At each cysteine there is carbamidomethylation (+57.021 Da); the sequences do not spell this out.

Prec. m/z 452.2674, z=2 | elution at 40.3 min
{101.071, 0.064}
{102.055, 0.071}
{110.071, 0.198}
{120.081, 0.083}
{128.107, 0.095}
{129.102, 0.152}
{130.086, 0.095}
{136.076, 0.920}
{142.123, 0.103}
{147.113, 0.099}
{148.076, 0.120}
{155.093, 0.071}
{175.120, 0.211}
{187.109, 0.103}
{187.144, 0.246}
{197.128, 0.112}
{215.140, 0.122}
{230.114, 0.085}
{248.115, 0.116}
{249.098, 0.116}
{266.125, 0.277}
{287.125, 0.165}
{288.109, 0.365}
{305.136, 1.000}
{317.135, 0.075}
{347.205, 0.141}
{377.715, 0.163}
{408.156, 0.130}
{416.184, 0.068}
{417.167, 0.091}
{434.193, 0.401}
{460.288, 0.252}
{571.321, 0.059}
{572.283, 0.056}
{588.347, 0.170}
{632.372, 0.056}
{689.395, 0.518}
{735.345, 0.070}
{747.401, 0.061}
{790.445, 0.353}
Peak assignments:
y1 175.120
y3 347.205
y4 460.288
y5 588.347
y6 689.395
y7 790.445
b2 215.140
y5-NH3 571.321
b2-H2O 197.128
a2 187.144
imm. Q 101.071
Candidates, best first:
1. ITTQLATR: 0.99
Mods: none | Formula: C38H70N12O13 | Calculated mass: 902.5185 Da | Intensity explained: 29% | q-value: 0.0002

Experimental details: The analysed material came from Bombyx mori. Recorded for this sample: material: whole animal; time: egg, freshly laid (white); stage: egg. Digestion protease: trypsin. The peptide ions were fragmented by HCD; the mass spectrometer was Orbitrap Exploris 480.